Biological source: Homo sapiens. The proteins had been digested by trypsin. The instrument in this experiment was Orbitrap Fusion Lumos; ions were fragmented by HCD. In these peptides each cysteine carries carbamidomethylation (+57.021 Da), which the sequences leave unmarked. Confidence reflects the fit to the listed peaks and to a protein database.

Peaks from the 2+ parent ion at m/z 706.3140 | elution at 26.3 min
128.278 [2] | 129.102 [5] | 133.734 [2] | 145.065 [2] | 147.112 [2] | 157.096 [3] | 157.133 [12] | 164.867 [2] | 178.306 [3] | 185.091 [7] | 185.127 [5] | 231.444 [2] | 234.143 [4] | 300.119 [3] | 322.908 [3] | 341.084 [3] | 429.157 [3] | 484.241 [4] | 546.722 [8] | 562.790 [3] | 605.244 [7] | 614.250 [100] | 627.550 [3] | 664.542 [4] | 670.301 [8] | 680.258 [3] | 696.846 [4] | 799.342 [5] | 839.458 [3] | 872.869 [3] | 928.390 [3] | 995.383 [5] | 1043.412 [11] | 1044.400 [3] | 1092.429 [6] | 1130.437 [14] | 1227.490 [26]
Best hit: ALPSDEEGESYSK
P(correct): 0.99
Modifications: none; Chemical formula: C59H90N14O26; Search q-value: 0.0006; Source protein: Proenkephalin-A (PENK, P01210); Protein positions: 240-252; Observed mass: 1410.613 Da; Cleavage: one end was not made by the enzyme; Order not fixed by the main ion series: A1-L2, S10-Y11
Labelled peaks: 147.11 -> y1; 234.14 -> y2; 670.30 -> y6; 1043.41 -> y9; 1130.44 -> y10; 1227.49 -> y11; 614.25 -> y11(2+); 185.13 -> b2; 484.24 -> b5; 799.34 -> b8; 928.39 -> b9; 129.10 -> y1-18; 605.24 -> y11-18(2+); 157.13 -> a2; 157.10 -> PS-28 internal; 185.09 -> PS internal; 300.12 -> PSD internal; 429.16 -> PSDE internal